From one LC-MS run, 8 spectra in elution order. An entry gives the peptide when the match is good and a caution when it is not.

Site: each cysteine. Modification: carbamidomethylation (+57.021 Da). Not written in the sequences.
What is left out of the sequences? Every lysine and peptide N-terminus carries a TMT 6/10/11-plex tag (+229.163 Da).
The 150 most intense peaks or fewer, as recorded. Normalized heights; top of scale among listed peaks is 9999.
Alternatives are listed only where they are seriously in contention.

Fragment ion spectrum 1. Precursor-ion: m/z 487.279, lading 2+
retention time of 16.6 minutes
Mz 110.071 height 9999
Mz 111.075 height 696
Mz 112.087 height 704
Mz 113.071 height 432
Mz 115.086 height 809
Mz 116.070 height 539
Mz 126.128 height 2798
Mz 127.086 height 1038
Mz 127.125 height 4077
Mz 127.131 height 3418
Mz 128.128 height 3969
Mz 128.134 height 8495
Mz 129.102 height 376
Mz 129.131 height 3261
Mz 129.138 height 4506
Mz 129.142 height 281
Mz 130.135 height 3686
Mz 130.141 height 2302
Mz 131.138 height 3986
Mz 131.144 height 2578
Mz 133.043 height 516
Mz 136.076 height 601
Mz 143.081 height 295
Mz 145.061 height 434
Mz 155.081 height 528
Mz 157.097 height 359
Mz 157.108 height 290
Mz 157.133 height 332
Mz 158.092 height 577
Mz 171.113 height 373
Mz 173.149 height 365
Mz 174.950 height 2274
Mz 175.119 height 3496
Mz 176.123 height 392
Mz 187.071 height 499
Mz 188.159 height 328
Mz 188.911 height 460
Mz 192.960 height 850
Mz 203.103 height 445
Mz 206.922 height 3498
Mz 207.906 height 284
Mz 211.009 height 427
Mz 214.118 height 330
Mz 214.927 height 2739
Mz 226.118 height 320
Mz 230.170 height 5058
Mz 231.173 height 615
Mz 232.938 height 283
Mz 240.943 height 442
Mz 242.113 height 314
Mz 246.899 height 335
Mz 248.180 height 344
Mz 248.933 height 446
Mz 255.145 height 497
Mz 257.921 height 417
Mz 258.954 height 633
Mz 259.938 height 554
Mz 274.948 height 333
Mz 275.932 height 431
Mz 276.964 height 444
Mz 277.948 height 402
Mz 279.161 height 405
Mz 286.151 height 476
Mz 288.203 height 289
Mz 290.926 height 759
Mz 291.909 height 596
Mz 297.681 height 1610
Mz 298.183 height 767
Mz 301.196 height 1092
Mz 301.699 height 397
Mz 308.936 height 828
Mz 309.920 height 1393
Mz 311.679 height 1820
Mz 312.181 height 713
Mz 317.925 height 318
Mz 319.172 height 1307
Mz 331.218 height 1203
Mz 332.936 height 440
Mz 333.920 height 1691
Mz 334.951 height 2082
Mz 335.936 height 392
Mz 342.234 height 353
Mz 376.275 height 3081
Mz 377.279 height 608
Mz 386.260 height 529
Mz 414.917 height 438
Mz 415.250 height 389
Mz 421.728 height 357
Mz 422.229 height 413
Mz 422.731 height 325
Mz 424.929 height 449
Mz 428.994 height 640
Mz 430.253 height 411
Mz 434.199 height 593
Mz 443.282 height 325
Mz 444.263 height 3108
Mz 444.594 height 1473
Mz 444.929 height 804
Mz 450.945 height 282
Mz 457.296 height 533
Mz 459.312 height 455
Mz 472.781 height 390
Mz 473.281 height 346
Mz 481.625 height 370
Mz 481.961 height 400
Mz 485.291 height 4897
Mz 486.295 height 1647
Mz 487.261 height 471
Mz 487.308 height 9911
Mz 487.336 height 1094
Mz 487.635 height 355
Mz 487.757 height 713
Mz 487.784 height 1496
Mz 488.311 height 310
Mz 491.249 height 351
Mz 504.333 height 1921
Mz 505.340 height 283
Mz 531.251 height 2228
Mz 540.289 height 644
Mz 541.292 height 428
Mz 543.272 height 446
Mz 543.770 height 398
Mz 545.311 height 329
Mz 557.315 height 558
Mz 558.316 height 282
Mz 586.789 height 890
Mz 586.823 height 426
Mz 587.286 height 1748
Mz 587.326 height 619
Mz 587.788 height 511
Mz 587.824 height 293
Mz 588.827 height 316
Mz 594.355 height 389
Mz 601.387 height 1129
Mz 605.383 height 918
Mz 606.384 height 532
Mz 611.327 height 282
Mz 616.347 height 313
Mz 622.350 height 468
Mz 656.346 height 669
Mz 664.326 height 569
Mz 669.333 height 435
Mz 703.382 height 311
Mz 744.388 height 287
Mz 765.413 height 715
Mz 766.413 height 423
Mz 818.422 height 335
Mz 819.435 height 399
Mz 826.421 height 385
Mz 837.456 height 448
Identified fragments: none made
Putative peptide: no reliable match

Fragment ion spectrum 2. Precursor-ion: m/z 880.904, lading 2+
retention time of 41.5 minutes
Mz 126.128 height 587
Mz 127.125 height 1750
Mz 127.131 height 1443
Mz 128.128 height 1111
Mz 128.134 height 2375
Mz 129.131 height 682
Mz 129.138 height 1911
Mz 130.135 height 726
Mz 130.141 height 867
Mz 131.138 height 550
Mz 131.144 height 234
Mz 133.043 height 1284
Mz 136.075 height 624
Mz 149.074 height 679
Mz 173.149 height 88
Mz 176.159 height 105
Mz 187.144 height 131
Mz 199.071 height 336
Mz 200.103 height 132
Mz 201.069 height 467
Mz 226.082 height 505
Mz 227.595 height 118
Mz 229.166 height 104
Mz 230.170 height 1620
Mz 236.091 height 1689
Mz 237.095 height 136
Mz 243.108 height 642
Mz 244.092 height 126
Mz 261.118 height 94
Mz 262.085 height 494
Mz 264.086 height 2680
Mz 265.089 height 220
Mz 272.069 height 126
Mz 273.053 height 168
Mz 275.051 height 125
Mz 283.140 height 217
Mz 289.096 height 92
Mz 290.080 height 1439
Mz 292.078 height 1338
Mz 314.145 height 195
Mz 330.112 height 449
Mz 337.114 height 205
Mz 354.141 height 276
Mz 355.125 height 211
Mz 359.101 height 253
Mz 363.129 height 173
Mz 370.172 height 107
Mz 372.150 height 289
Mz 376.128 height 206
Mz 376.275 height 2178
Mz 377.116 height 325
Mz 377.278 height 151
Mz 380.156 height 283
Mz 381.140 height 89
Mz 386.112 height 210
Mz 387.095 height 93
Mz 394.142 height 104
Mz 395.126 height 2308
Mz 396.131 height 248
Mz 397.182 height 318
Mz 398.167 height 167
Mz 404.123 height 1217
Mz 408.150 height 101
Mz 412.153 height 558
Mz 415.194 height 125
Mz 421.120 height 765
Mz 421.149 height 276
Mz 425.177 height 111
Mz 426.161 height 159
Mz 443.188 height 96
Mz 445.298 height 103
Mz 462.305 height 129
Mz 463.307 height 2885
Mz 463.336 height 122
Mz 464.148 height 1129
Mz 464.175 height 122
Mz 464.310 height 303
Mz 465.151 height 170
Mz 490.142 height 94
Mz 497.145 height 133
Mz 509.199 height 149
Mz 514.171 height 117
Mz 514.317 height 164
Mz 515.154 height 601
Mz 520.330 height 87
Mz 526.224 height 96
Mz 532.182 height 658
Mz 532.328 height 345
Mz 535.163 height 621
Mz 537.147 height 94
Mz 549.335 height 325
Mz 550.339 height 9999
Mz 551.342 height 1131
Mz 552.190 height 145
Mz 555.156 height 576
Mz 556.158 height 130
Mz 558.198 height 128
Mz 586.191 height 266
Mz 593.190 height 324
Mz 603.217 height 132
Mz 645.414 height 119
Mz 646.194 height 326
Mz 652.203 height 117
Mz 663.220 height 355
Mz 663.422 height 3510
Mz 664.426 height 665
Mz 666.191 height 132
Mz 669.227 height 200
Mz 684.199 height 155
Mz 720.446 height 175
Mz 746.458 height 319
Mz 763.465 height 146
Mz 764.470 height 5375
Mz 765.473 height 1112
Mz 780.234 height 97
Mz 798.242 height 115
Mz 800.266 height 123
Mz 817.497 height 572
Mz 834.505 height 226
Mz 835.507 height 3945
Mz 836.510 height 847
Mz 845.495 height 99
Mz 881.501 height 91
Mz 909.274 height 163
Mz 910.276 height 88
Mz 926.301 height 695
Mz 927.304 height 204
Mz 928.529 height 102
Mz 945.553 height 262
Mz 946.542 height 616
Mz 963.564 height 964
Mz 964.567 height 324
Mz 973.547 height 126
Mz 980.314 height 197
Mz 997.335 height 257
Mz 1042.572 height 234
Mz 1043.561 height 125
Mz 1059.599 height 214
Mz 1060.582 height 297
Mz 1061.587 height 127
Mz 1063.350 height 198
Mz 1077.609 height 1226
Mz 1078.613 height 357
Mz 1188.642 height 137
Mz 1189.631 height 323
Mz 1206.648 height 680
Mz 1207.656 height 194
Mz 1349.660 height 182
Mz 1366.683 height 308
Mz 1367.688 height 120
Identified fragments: none made
Putative peptide: none found

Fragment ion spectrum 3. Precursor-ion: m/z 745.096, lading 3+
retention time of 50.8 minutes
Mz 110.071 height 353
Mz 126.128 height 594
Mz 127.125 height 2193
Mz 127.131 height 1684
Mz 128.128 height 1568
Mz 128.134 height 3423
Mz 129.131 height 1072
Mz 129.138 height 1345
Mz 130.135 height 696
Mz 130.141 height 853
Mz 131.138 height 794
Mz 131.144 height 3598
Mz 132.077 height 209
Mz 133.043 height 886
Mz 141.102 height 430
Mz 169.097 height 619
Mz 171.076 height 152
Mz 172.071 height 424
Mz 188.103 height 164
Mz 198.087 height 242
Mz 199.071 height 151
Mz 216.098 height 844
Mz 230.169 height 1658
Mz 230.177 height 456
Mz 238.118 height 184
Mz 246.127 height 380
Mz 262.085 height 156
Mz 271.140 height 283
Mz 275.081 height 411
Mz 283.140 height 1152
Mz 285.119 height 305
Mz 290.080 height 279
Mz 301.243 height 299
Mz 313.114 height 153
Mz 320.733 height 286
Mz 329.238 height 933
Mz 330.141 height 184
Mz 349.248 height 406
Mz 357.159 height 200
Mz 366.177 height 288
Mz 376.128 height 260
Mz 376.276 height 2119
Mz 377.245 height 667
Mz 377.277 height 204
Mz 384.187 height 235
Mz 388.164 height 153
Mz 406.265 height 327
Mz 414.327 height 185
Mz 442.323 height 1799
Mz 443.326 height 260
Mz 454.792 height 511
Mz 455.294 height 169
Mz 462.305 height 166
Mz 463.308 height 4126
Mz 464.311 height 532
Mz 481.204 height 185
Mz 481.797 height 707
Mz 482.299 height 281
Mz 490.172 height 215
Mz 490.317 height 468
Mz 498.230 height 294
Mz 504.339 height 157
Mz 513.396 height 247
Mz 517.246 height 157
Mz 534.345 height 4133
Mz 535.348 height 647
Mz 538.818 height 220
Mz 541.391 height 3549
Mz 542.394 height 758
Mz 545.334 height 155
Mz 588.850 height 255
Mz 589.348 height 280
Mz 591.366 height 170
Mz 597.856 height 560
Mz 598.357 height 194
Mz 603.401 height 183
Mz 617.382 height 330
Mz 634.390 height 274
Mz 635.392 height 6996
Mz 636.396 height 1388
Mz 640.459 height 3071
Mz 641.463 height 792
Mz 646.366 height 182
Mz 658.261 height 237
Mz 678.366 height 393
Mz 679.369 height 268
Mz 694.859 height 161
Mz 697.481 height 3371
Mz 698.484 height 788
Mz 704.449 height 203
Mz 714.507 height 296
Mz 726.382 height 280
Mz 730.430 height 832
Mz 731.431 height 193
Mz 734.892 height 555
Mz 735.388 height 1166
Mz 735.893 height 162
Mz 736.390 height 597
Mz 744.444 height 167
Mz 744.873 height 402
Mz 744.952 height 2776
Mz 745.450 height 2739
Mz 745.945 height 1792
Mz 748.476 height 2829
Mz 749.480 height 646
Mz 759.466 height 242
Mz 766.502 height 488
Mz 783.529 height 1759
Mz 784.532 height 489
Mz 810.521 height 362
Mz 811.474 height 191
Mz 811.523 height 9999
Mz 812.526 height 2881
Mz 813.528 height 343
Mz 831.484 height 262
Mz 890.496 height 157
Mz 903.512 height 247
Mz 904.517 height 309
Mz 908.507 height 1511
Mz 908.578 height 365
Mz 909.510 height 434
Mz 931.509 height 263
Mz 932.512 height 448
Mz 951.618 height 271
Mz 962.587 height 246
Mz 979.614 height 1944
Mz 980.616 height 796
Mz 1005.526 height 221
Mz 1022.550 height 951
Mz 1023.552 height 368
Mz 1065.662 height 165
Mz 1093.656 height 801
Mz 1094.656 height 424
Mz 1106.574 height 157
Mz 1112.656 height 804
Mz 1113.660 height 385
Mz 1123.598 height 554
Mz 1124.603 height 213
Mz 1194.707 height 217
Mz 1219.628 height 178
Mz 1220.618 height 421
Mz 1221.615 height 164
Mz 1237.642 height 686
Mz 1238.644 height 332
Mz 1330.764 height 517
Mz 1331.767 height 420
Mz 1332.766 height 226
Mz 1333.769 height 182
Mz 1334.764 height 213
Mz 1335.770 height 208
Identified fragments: none made
Putative peptide: unidentified

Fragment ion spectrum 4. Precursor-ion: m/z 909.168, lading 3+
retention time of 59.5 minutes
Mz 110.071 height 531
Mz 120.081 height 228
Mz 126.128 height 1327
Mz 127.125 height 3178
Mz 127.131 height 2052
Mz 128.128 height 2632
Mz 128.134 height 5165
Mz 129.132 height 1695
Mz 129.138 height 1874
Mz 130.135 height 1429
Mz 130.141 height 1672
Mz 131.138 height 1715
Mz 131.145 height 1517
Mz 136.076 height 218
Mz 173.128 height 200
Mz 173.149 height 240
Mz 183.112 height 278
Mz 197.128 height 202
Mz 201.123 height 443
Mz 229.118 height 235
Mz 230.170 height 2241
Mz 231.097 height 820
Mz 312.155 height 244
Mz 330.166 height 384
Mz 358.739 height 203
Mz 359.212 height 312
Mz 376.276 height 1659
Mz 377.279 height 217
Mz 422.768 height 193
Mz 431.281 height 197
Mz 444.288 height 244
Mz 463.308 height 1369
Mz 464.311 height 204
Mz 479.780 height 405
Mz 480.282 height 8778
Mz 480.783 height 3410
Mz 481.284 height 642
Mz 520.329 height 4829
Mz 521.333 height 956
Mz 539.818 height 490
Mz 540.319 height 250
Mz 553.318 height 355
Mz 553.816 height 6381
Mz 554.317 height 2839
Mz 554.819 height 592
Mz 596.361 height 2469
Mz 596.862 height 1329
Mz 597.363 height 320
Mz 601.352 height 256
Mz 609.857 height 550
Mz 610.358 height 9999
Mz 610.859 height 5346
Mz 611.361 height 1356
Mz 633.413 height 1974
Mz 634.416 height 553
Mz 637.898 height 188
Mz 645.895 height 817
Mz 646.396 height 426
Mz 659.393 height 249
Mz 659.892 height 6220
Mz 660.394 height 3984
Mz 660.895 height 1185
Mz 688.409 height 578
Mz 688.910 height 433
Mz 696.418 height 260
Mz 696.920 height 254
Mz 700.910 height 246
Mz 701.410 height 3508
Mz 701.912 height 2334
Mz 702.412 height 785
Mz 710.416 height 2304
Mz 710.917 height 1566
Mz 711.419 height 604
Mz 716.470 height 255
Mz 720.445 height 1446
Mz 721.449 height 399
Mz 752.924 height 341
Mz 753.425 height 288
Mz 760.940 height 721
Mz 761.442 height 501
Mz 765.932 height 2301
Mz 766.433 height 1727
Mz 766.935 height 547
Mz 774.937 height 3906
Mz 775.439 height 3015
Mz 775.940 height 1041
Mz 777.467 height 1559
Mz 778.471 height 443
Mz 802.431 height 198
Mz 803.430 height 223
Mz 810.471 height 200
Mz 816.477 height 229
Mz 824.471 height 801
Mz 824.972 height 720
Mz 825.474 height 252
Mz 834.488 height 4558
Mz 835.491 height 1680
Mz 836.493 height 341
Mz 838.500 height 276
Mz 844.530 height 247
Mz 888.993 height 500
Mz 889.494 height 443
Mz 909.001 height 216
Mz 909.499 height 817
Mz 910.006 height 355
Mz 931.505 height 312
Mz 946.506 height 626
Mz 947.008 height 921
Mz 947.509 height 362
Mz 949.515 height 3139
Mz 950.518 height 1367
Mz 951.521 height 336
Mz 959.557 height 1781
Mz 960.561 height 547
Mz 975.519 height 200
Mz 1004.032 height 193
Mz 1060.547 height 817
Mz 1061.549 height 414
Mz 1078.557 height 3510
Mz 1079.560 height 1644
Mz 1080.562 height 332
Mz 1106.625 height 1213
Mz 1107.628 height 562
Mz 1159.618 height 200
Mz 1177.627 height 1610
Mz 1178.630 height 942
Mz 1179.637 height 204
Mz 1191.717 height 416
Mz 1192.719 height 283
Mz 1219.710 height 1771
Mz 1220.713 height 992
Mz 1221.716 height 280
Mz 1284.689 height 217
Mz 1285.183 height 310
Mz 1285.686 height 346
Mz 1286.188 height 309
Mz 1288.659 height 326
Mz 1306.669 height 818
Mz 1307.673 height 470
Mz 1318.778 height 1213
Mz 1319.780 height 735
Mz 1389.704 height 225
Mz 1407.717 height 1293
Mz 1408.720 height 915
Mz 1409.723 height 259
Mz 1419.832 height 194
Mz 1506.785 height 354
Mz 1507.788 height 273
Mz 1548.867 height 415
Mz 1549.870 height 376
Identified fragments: none made
Putative peptide: no confident match

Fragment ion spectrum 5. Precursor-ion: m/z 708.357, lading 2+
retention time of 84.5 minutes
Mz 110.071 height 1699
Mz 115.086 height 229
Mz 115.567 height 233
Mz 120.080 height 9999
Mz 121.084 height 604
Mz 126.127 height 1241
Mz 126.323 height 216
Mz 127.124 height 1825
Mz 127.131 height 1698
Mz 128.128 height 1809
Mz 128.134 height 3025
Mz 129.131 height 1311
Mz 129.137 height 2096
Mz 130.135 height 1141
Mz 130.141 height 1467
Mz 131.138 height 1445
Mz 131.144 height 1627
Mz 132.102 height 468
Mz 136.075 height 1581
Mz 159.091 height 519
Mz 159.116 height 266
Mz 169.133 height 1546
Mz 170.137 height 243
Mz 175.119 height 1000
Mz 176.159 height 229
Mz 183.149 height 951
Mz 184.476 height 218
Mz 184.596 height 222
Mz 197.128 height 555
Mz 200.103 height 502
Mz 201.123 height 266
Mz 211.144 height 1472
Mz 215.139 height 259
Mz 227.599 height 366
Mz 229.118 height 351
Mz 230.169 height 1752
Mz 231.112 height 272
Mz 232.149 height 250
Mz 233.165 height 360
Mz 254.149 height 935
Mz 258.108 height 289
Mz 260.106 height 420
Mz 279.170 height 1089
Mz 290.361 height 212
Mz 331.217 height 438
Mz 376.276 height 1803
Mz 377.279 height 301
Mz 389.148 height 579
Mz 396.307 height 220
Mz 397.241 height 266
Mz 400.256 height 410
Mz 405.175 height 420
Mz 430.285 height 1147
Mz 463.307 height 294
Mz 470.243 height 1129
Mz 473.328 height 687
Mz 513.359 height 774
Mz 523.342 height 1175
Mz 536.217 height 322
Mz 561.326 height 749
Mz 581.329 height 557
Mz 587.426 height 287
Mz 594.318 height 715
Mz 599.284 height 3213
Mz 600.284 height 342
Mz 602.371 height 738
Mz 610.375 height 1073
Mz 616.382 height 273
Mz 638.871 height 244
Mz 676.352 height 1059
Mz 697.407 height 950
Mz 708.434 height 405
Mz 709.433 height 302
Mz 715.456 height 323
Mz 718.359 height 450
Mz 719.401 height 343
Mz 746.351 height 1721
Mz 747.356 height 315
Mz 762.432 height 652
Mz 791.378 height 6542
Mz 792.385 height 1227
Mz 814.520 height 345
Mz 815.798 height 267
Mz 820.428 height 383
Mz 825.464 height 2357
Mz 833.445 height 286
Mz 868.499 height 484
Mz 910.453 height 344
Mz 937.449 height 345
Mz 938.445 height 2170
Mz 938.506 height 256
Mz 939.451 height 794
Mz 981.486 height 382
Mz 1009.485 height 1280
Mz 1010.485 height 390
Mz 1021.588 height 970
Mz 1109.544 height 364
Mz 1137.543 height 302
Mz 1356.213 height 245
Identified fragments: none made
Putative peptide: unknown

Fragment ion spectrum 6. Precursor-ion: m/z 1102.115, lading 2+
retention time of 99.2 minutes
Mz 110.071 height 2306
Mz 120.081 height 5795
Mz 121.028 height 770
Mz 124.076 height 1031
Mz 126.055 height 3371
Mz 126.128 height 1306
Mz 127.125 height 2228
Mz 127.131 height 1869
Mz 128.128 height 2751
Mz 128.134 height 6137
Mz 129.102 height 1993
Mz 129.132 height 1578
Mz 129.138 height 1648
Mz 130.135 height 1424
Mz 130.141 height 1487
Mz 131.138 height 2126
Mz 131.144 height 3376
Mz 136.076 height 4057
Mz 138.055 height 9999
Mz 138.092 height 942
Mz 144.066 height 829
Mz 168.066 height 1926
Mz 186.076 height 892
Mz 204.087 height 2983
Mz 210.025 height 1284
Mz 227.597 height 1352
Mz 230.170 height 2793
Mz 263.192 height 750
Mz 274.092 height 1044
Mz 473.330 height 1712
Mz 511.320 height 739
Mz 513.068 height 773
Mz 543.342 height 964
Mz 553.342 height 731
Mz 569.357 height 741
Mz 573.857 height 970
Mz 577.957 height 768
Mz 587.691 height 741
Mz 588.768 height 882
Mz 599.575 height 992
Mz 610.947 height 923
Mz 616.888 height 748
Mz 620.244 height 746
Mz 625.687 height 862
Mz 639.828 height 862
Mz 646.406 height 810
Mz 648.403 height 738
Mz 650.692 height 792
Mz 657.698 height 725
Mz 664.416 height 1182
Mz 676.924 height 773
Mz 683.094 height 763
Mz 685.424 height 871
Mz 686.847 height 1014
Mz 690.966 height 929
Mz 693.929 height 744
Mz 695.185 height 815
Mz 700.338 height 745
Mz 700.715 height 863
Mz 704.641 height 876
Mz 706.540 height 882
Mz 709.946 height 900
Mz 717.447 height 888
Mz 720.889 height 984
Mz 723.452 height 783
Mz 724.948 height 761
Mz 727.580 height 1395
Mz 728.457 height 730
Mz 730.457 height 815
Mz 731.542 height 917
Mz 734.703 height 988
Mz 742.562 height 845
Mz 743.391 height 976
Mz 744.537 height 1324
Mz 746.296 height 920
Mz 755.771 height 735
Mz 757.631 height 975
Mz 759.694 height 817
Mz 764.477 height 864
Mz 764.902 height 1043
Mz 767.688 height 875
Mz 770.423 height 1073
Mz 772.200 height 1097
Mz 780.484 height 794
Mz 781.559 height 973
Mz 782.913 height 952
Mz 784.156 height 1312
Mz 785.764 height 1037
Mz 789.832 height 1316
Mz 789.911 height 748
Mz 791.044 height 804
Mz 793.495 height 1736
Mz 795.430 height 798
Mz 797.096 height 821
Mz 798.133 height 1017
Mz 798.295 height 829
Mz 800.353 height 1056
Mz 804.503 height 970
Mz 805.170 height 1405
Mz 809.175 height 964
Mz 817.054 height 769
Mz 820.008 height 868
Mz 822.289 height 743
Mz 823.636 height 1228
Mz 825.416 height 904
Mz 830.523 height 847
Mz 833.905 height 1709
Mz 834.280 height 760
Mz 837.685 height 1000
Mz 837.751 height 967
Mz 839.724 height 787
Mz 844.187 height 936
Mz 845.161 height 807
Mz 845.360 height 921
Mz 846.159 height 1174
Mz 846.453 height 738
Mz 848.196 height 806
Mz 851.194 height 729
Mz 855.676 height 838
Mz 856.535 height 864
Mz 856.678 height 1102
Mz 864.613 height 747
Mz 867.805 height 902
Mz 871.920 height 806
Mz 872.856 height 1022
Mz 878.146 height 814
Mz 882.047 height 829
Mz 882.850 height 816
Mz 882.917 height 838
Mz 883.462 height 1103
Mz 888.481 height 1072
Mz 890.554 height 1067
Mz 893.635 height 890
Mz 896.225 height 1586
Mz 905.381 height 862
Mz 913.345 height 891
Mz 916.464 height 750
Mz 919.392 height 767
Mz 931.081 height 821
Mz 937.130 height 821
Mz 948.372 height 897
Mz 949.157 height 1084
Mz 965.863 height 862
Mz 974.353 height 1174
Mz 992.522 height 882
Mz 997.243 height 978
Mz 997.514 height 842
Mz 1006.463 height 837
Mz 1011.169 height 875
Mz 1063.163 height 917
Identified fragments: none made
Putative peptide: no peptide assigned

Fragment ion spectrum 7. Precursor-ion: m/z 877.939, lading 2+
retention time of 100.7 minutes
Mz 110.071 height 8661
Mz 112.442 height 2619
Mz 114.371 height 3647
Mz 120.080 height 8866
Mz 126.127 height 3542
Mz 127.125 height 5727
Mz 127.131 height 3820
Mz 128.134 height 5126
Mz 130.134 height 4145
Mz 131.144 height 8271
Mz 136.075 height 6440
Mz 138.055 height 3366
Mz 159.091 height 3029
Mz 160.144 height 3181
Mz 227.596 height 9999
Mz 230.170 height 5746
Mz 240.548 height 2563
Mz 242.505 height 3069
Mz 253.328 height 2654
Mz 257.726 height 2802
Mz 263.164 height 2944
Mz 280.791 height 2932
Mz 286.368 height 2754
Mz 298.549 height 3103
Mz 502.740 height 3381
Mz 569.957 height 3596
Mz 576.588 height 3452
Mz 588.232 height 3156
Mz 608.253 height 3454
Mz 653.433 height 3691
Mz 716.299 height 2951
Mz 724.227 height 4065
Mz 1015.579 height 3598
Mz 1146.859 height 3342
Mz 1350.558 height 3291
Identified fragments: none made
Putative peptide: no reliable match

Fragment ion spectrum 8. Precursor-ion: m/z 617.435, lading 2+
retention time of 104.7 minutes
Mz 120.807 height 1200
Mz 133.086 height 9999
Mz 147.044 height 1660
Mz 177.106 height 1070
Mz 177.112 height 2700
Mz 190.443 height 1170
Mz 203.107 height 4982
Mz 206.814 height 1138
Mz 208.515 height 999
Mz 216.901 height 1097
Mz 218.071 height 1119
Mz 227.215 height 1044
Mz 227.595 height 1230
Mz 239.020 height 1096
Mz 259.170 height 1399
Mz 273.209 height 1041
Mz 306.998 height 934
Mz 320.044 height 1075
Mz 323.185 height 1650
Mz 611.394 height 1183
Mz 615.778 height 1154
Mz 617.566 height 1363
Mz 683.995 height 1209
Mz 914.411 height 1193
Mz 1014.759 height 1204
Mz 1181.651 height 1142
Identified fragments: none made
Putative peptide: not identified

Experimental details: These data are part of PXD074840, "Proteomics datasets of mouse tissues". Sample species: Mus musculus. The sample: strain: C57BL/6N; sex: male and female mixed in TMT set. For digestion, trypsin was used. MS instrument: Orbitrap Exploris 240 | fragmentation: HCD.